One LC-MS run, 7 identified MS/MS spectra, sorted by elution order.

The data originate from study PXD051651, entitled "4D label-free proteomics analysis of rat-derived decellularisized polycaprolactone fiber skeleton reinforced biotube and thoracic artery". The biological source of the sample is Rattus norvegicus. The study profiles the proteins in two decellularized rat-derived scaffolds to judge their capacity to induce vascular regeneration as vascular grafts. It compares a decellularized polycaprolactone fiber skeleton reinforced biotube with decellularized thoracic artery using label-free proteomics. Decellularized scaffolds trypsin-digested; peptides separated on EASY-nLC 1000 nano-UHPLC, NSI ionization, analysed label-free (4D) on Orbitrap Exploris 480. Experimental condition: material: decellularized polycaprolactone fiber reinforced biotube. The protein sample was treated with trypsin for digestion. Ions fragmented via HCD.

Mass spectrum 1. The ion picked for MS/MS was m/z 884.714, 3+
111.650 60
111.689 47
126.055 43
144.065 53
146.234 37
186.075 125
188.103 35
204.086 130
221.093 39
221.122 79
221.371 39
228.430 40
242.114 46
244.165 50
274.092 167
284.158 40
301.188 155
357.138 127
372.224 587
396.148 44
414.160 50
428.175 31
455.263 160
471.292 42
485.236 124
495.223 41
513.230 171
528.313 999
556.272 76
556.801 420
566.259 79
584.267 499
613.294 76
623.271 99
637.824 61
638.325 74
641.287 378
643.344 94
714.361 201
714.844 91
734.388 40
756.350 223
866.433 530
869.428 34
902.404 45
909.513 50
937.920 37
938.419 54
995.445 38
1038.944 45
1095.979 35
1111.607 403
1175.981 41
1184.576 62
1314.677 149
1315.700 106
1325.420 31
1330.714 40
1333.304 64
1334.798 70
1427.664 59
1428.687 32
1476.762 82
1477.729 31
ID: TSIC[Carbamidomethyl]NSDADC[Carbamidomethyl]TPGSVDTHSSGVATGR (90%)
Protein: P2X purinoceptor 4 (P2rx4, P51577)
Organism: Rattus norvegicus
What each peak is: 284.158: b_3-H2O, 714.361: y_15 2+, 734.388: y_8, 756.350: y_16-NH3 2+, 902.404: y_18 2+, 937.920: y_19 2+, 938.419: y_19 2+ isotope, 995.445: y_20 2+, 1038.944: y_21 2+, 1095.979: y_22 2+, 1175.981: y_23 2+, 1427.664: y_15

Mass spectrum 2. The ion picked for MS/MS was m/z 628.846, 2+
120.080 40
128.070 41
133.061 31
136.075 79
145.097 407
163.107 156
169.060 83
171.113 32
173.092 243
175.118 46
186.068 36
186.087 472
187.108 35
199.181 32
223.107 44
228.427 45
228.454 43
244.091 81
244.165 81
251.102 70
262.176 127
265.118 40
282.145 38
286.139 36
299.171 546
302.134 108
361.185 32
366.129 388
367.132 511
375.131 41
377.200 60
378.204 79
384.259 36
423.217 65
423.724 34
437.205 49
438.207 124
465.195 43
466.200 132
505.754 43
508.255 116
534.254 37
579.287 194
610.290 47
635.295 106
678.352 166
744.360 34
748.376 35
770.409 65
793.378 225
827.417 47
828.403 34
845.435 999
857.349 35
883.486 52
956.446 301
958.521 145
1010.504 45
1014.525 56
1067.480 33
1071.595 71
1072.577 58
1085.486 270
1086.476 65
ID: GQLLPITGNSEK (99%)
Protein: Collagen alpha-5(VI) chain (Col6a5, A0A0G2JTX7)
Organism: Rattus norvegicus
What each peak is: 169.060: b_2-NH3, 186.087: b_2, 282.145: b_3-NH3, 299.171: b_3, 423.217: y_8 2+, 534.254: y_5, 635.295: y_6, 748.376: y_7, 827.417: y_8-H2O, 828.403: y_8-NH3, 845.435: y_8, 958.521: y_9, 1071.595: y_10
Likely also present: TAEYDVAFGER (2+, m/z 629.29): 173.092: b_2, 175.118: y_1, 302.134: b_3, 361.185: y_3, 465.195: b_4, 579.287: y_5, 678.352: y_6, 793.378: y_7, 956.446: y_8, 1085.486: y_9

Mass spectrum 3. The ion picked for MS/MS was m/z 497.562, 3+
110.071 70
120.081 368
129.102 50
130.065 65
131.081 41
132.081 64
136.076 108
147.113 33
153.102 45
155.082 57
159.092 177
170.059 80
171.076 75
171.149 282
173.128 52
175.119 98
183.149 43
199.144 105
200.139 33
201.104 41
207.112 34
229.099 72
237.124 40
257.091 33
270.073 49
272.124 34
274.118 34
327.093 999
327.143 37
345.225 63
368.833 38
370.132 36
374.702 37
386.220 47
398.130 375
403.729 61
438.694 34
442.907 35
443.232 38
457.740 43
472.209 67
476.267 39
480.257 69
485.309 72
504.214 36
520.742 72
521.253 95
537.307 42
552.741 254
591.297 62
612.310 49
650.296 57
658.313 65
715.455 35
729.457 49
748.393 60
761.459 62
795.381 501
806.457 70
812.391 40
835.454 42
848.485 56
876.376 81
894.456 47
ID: WSLPMAM[Oxidation]SVC[Carbamidomethyl]HR (98%)
Protein: Succinate dehydrogenase cytochrome b560 subunit, mitochondrial (Sdhc, F7FI92)
Organism: Rattus norvegicus
What each peak is: 110.071: imm H, 159.092: imm W, 175.119: y_1, 274.118: b_2, 438.694: y_7 2+, 472.209: y_3, 504.214: y_8 2+, 520.742: y_9-CH4SO 2+, 552.741: y_9 2+, 658.313: y_5, 876.376: y_7

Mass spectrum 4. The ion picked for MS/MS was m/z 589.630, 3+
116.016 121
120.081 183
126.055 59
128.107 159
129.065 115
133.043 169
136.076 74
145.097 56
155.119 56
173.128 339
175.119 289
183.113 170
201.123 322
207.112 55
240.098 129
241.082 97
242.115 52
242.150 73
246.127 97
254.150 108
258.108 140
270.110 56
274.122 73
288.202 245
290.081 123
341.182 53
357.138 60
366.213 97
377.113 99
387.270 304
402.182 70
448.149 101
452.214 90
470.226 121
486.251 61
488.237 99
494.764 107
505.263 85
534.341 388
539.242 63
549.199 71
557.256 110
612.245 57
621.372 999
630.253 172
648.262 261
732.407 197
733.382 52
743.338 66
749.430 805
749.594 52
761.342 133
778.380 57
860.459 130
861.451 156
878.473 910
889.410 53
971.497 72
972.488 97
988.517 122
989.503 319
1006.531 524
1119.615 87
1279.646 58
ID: VTASEC[Carbamidomethyl]IQEQSFVIR (99%)
Protein: Integrin beta (Itgb2, A0A9K3Y824)
Organism: Rattus norvegicus
What each peak is: 120.081: imm F, 133.043: imm C(cam), 173.128: a_2, 175.119: y_1, 183.113: b_2-H2O, 201.123: b_2, 240.098: QE-H2O internal, 242.150: IQ internal, 246.127: C[Carbamidomethyl]I-CO internal, 254.150: b_3-H2O, 258.108: QE internal, 274.122: C[Carbamidomethyl]I internal, 288.202: y_2, 290.081: EC[Carbamidomethyl] internal, 341.182: b_4-H2O, 366.213: y_6-H2O 2+, 377.113: SEC[Carbamidomethyl] internal, 387.270: y_3, 402.182: C[Carbamidomethyl]IQ internal, 448.149: ASEC[Carbamidomethyl] internal, 470.226: b_5-H2O, 488.237: b_5, 494.764: y_8-H2O 2+, 534.341: y_4, 621.372: y_5, 630.253: b_6-H2O, 648.262: b_6, 732.407: y_6-NH3, 743.338: b_7-H2O, 749.430: y_6, 761.342: b_7, 860.459: y_7-H2O, 861.451: y_7-NH3, 878.473: y_7, 889.410: b_8, 988.517: y_8-H2O, 989.503: y_8-NH3, 1006.531: y_8, 1119.615: y_9, 1279.646: y_10

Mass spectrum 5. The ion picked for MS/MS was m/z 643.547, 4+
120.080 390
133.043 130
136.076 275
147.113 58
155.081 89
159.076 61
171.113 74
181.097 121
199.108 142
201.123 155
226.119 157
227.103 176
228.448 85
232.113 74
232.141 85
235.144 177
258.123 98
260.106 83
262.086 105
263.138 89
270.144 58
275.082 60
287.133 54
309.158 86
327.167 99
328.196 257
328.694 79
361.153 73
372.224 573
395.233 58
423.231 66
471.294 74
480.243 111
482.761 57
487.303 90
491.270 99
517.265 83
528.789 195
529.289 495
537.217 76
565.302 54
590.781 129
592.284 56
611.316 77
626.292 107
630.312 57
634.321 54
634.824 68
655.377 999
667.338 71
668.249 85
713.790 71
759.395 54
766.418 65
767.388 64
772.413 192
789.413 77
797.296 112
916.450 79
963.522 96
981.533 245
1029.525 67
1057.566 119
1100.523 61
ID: VYC[Carbamidomethyl]NMETGQTC[Carbamidomethyl]VFPTQPSVPQK (90%)
Protein: Collagen alpha-1(I) chain (Col1a1, P02454)
Organism: Rattus norvegicus
What each peak is: 120.080: imm F, 133.043: imm C(cam), 136.076: imm Y, 147.113: y_1, 159.076: TG internal, 171.113: PT-CO internal, 181.097: PT-H2O internal, 199.108: PT internal, 226.119: QP internal, 232.113: C[Carbamidomethyl]V-CO internal, 235.144: a_2, 260.106: C[Carbamidomethyl]V internal, 262.086: TC[Carbamidomethyl] internal, 263.138: b_2, 275.082: C[Carbamidomethyl]N internal, 287.133: TGQ internal, 309.158: PTQ-H2O internal, 327.167: PTQ internal, 328.196: y_6 2+, 361.153: TC[Carbamidomethyl]V internal, 372.224: y_3, 471.294: y_4, 482.761: y_9-NH3 2+, 491.270: y_9 2+, 537.217: b_4, 655.377: y_6, 668.249: b_5, 766.418: y_7-NH3, 797.296: b_6, 963.522: y_9-H2O, 981.533: y_9

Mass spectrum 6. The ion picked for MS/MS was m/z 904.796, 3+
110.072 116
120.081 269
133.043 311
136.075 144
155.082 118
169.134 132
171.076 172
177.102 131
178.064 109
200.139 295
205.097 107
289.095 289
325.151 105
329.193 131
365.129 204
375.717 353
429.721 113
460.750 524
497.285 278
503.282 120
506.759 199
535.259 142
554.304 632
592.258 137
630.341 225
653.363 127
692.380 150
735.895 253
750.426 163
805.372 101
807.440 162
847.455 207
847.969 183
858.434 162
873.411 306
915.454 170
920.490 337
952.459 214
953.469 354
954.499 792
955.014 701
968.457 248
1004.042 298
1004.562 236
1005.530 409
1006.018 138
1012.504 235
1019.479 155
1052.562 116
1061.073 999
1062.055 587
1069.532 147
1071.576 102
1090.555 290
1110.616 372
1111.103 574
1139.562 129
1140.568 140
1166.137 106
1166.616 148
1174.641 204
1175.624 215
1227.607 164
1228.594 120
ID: GFC[Carbamidomethyl]QVNVVDRPGPPVGPVVFDEVTK (90%)
What each peak is: 120.081: imm F, 133.043: imm C(cam), 177.102: a_2, 205.097: b_2, 365.129: b_3, 592.258: b_5, 692.380: y_13 2+, 805.372: b_7, 847.455: y_16 2+, 954.499: y_18 2+, 1004.042: y_19 2+, 1019.479: b_9, 1052.562: b_20-H2O 2+, 1061.073: y_20 2+, 1110.616: y_21 2+, 1166.137: y_22-NH3 2+, 1174.641: y_22 2+

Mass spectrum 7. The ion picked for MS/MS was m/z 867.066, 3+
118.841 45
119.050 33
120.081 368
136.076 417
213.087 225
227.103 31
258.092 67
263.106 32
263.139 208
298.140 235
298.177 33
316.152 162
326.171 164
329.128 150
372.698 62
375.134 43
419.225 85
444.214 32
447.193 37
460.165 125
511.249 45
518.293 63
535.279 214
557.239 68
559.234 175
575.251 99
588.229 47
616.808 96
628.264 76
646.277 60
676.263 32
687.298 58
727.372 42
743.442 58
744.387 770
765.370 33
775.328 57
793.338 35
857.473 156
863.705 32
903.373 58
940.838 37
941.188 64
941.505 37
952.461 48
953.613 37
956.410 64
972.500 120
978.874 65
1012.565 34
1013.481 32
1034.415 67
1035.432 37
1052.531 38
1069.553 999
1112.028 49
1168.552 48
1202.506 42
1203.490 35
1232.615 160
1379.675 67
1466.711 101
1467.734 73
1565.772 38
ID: DSLMGAPC[Carbamidomethyl]AMVSFYPDIPEVNASK (99%)
What each peak is: 120.081: imm F, 136.076: imm Y, 213.087: PD internal, 227.103: PE internal, 258.092: PC[Carbamidomethyl] internal, 298.140: b_3-H2O, 316.152: b_3, 326.171: PDI internal, 329.128: APC[Carbamidomethyl] internal, 372.698: y_7 2+, 419.225: y_4, 447.193: b_4, 460.165: PC[Carbamidomethyl]AM internal, 511.249: PEVNA internal, 518.293: y_5, 535.279: y_10 2+, 557.239: b_6-H2O, 559.234: PC[Carbamidomethyl]AMV internal, 575.251: b_6, 616.808: y_11 2+, 727.372: y_7-NH3, 744.387: y_7, 857.473: y_8, 903.373: b_9, 972.500: y_9, 1034.415: b_10, 1052.531: y_10-NH3, 1069.553: y_10, 1202.506: b_12-H2O, 1232.615: y_11, 1379.675: y_12, 1466.711: y_13, 1565.772: y_14